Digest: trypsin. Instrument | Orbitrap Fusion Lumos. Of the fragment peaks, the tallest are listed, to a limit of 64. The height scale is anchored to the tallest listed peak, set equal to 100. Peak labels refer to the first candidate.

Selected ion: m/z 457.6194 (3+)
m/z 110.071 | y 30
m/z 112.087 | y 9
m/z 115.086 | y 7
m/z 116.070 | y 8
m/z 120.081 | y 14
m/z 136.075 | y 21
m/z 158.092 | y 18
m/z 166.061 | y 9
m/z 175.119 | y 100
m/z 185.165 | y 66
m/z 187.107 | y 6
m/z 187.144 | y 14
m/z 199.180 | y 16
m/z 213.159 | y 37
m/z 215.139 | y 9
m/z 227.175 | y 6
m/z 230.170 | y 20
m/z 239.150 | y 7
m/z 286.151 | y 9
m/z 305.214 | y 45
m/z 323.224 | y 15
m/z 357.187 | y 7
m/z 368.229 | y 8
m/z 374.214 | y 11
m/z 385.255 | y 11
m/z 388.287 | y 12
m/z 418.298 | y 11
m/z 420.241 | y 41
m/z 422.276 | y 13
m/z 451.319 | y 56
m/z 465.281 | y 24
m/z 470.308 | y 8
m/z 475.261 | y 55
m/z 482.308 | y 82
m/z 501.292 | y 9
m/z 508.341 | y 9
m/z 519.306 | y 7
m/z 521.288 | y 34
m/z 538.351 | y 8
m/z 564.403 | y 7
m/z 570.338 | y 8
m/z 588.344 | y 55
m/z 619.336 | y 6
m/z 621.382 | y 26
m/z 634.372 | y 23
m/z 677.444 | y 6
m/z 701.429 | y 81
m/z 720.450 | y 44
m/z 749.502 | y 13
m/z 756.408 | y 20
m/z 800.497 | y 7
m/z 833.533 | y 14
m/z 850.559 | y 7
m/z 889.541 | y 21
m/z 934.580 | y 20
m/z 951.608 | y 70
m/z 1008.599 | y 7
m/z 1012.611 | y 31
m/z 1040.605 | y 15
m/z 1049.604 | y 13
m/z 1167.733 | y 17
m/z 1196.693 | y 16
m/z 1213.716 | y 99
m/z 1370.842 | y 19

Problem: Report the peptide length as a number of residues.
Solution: It contains 9 residues.

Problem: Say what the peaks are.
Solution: 175.119 [y_1]; 385.255 [y_3]; 482.308 [y_4]; 850.559 [y_7]; 951.608 [y_8]; 420.241 [b_1]; 521.288 [b_2]; 634.372 [b_3]; 889.541 [b_5]; 158.092 [y_1-NH3]; 368.229 [y_3-NH3]; 465.281 [y_4-NH3]; 621.382 [y_5-NH3]; 720.450 [y_6-NH3]; 833.533 [y_7-NH3]; 934.580 [y_8-NH3]; 1370.842 [prec]; 470.308 [TLVR internal]; 112.087 [immonium R-NH3]; 305.214 [cleaved tag]

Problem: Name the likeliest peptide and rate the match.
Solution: {"[TMTpro]-DTLVRPPIR": 0.99}

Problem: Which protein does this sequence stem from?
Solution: Cytoskeleton-associated protein 2 (Ckap2, Q3V1H1), residues 247 to 255.

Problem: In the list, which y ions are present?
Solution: y1, y3, y4, y7 and y8.

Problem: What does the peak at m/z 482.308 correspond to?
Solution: At m/z 482.308: y_4, corresponding to the last 4 residues (PPIR), charge 1+.

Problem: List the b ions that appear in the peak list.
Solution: b1, b2, b3 and b5.